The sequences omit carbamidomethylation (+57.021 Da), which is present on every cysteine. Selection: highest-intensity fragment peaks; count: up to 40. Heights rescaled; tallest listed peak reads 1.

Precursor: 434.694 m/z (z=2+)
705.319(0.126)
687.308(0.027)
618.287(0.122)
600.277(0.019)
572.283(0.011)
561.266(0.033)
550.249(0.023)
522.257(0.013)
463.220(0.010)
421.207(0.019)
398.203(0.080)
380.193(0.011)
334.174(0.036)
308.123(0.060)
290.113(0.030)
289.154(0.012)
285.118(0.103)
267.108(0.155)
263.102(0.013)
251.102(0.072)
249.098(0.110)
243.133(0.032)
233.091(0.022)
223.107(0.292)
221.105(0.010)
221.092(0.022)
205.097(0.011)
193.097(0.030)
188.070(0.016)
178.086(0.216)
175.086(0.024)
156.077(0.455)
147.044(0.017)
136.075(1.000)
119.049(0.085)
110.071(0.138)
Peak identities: 110.071 (Imm-H), 136.075 (Imm-Y), 156.077 (y1), 193.097 (int GY-CO), 221.092 (int GY), 223.107 (a2), 233.091 (b2-H2O), 243.133 (int LE), 251.102 (b2), 267.108 (y2-H2O), 285.118 (y2), 290.113 (b3-H2O), 308.123 (b3), 334.174 (int GYL), 380.193 (y3-H2O), 398.203 (y3), 421.207 (int SGYL), 463.220 (int GYLE), 561.266 (y4), 600.277 (y5-H2O), 618.287 (y5), 687.308 (y6-H2O), 705.319 (y6)
Potential peptides: {"YSGYLEH": "99%"}
Modifications: none
Chemical formula: C40H53N9O13
Bonds covered: 6 of 6
Measured neutral mass: 867.373 Da
Order not fixed by the main ion series: none

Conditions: Taxonomy: Homo sapiens. Fragmentation was done with HCD.